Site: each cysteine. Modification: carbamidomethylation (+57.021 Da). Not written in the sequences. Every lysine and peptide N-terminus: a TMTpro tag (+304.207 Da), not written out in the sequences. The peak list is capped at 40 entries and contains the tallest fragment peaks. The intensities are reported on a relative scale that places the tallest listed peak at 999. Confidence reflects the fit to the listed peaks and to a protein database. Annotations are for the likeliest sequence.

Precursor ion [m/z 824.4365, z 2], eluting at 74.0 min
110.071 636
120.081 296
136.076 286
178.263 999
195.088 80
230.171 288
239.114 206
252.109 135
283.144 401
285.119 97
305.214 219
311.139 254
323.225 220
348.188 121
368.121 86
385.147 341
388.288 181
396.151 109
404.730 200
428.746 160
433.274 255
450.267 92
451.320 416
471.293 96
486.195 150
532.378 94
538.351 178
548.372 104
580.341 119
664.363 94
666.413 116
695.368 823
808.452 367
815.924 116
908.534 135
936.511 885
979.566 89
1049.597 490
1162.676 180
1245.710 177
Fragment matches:
| m/z | ion |
|---|---|
| 385.147 | y(3) +HND |
| 486.195 | y(4) +T |
| 433.274 | b(1) +Q |
| 580.341 | b(2) +F |
| 695.368 | b(3) +D |
| 808.452 | b(4) +I |
| 936.511 | b(5) +Q |
| 1049.597 | b(6) +L |
| 1162.676 | b(7) +L |
| 368.121 | y(3)-NH3 |
| 1245.710 | b(8)-H2O |
| 815.924 | parent-NH3 2+ |
| 239.114 | internal TH |
| 252.109 | internal HN |
| 110.071 | H immonium |
| 120.081 | F immonium |
| 305.214 | whole tag |
Matches: {"QFDIQLLTHND": 0.99}
Monoisotopic mass: 1646.8589 Da; Mass error: -0.3 ppm; Bonds covered: 8 of 10; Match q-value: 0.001; From protein: Glutamate--cysteine ligase regulatory subunit (Gclm, O09172); Protein positions: 206-216; Peptide ends: one end was not made by the enzyme; Order not fixed by the main ion series: H9-D11

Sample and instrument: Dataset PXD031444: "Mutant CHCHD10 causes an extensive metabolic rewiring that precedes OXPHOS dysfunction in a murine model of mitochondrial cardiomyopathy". Organism of origin: Mus musculus. The sample: material: heart. Proteins were proteolysed with trypsin. Spectra were acquired by HCD fragmentation; the instrument was Orbitrap Fusion Lumos.